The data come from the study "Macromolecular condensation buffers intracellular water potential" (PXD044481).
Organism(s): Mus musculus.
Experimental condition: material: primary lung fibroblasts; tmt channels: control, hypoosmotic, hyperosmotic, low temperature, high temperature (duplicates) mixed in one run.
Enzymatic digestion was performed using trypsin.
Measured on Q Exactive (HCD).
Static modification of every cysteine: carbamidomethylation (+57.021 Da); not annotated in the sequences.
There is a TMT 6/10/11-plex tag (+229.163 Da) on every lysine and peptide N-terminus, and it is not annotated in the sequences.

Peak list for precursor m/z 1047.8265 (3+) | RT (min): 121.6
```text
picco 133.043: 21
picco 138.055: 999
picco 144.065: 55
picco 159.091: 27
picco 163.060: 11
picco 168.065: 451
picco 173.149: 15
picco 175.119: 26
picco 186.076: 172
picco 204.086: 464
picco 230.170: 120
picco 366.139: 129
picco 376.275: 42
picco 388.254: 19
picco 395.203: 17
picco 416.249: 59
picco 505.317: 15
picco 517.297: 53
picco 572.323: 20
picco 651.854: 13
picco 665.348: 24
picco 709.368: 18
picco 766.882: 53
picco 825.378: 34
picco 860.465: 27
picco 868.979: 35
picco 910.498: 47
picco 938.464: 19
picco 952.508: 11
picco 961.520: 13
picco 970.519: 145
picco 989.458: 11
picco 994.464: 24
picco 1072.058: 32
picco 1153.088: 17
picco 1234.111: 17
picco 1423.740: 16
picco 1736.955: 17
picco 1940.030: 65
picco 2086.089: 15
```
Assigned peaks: 175.12 = y1 +R, 395.20 = y3 +GY, 416.25 = b1 +W, 517.30 = b2 +T, 910.50 = b6-H2O, 388.25 = a1, 138.06 = ox HexNAc fragment, 144.07 = ox HexNAc fragment, 168.07 = ox HexNAc-2H2O, 186.08 = ox HexNAc-H2O, 204.09 = ox HexNAc, 366.14 = ox HexHexNAc, 868.98 = Y0 2+, 970.52 = Y1 2+, 1072.06 = Y2 2+, 1153.09 = Y3 2+, 1234.11 = Y4 2+, 1736.96 = Y0, 1940.03 = Y1, 2086.09 = Y1+Fuc, 159.09 = imm. W, 230.17 = whole tag
Best candidate: WTPLN(+1403.51)SSTIIGYR picked at isotope +1, 90%
Calculated mass: 3139.4533 Da
Backbone bonds with an ion: 4 of 12
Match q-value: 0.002
Protein: Fibronectin (Fn1, P11276)
Species: Mus musculus
Residues the ladder does not order: P3-I10, G11-Y12